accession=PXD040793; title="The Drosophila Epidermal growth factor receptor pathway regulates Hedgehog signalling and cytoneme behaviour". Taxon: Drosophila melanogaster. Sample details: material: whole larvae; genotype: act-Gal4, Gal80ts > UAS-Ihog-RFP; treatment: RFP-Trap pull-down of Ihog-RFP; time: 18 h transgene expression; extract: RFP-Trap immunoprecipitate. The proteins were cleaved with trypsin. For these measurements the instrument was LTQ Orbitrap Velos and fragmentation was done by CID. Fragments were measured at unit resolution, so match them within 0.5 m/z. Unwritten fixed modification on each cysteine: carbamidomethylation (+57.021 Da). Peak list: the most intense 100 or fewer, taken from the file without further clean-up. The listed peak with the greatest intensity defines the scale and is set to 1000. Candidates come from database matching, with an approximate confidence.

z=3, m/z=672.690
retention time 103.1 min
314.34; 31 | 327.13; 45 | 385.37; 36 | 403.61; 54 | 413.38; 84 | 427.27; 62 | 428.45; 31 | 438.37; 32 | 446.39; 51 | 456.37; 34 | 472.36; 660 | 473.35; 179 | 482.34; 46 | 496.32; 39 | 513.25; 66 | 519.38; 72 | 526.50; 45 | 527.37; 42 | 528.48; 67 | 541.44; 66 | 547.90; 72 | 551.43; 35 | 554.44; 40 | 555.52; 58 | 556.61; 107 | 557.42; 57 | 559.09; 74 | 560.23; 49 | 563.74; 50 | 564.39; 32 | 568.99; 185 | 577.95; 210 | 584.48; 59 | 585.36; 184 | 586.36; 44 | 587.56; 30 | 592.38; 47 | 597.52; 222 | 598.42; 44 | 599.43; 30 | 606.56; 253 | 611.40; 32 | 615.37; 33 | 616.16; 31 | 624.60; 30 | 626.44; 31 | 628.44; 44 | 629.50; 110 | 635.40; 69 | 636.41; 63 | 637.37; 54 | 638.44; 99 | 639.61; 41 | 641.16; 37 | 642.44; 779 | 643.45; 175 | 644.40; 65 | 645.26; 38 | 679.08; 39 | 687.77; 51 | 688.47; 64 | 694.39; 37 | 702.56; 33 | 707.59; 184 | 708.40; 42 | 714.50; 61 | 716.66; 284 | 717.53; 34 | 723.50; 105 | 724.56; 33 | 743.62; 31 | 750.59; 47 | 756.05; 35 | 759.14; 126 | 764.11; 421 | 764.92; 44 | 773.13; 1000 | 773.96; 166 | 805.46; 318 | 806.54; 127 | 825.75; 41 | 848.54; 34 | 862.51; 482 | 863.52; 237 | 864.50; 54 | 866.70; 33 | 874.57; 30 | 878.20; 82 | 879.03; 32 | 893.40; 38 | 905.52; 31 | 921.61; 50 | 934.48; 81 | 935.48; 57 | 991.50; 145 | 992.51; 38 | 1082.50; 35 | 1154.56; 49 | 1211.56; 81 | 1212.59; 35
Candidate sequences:
1) SDLHTVPLAGYGYGLPISR | secure
Mods: none
Molecular formula: C92H142N24O27
Theoretical neutral mass: 2015.0476 Da
Protein match: [Pyruvate dehydrogenase (acetyl-transferring)] kinase, mitochondrial (Pdk, P91622)
Residues whose order the peaks leave open: S1-A9, P16-I17, S18-R19
Fragment ions:
472.36  y4
585.36  y5
642.44  y6
805.46  y7
862.51  y8
1082.50  y10
934.48  b9
991.50  b10
496.32  b10^2
1154.56  b11
577.95  b11^2
1211.56  b12
606.56  b12^2
716.66  b14^2
773.13  b15^2
878.20  b17^2
597.52  b12-H2O^2
707.59  b14-H2O^2
764.11  b15-H2O^2
568.99  b11-H2O^2 or y11-NH3^2
473.35  y4 isotope
586.36  y5 isotope
643.45  y6 isotope
806.54  y7 isotope
935.48  b9 isotope
992.51  b10 isotope
1212.59  b12 isotope